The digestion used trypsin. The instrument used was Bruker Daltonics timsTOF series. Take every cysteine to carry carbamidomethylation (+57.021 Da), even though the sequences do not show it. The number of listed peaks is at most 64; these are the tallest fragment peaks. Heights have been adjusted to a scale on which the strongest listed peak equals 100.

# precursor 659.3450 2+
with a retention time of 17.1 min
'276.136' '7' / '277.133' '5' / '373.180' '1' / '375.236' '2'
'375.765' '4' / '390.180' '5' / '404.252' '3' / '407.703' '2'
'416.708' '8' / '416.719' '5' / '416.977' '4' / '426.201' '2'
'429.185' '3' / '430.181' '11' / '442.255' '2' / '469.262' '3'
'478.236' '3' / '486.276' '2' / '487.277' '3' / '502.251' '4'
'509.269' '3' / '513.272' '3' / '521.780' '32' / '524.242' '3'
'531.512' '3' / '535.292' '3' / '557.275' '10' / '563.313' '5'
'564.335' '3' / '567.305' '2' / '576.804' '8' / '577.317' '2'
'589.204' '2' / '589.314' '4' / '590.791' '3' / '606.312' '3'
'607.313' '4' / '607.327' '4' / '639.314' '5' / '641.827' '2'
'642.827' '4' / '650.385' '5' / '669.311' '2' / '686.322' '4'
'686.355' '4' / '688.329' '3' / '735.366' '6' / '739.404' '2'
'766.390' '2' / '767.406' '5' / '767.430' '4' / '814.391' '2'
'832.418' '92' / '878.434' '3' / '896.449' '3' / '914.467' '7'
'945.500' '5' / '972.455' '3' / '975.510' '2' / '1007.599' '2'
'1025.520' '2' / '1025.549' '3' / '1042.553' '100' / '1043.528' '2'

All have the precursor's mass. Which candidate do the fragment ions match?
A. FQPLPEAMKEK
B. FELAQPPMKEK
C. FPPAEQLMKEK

Select A (FQPLPEAMKEK). b and y ions with a match: 10 for A, 5 for B and 4 for C.

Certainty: high, 99%
Fragment annotation:
276.136,b2
404.252,y3
407.703,y7-H2O²⁺
416.719,y7²⁺
429.185,internal-PEAM
486.276,b4
513.272,y9-NH3²⁺
521.780,b9²⁺
535.292,y4
557.275,internal-PEAMK
576.804,y10-H2O²⁺
589.314,y5-NH3
686.322,internal-PEAMKE
735.366,y6
766.390,b7-NH3
832.418,y7
896.449,b8-H2O
914.467,b8
945.500,y8
1025.520,b9-NH3
1025.549,y9-NH3
1042.553,b9